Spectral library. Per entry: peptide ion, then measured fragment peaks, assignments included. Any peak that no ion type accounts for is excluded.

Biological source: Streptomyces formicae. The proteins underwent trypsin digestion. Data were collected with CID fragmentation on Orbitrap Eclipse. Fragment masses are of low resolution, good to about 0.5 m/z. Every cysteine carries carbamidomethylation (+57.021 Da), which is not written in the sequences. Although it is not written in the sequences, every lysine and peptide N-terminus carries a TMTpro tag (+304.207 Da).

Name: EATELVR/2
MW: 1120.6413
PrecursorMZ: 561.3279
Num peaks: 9
175.05 31 y1
387.25 74 y3
388.21 12 y3 13C
434.23 41 b1
552.36 85 prec-H2O 2+
688.46 36 y6
735.34 100 b4
848.42 89 b5
947.51 95 b6
Confidence: 95%

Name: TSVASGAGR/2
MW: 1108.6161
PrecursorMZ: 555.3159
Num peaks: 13
406.26 25 b1
430.23 9 y5-NH3
447.27 8 y5
493.26 12 b2
518.23 17 y6
546.30 100 prec-H2O 2+
592.40 22 b3
663.41 31 b4
704.39 38 y8
750.42 17 b5
807.48 15 b6
878.48 34 b7
935.48 37 b8
Confidence: 99%

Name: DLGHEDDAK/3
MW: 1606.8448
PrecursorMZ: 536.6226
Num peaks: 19
364.18 54 b4 2+
420.23 64 b1
428.79 100 b5 2+
451.26 57 y1
452.30 10 y1 13C
486.24 53 b6 2+
509.83 24 y6 2+
522.36 62 y2
523.36 12 y2 13C
530.69 74 prec-H2O 3+
543.71 40 b7 2+
579.28 53 b8 2+
590.34 34 b3
594.83 49 y8 2+
637.38 34 y3
727.48 35 b4
752.42 56 y4
753.45 10 y4 13C
881.44 27 y5
Confidence: 99%

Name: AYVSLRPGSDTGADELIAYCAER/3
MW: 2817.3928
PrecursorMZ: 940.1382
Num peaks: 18
497.79 10 b6 2+
675.91 46 b10 2+
769.34 8 y6
847.99 40 b14 2+
912.47 12 b15 2+
969.06 9 b16 2+
995.59 10 y8
1026.00 10 b17 2+
1061.09 9 b18 2+
1124.57 45 y9
1125.57 14 y9 13C
1222.07 10 y22 2+
1323.15 17 b22 2+
1332.61 100 b10-H2O
1367.66 6 y12
1468.72 47 y13
1469.67 22 y13 13C
1824.82 8 y17
Confidence: 99%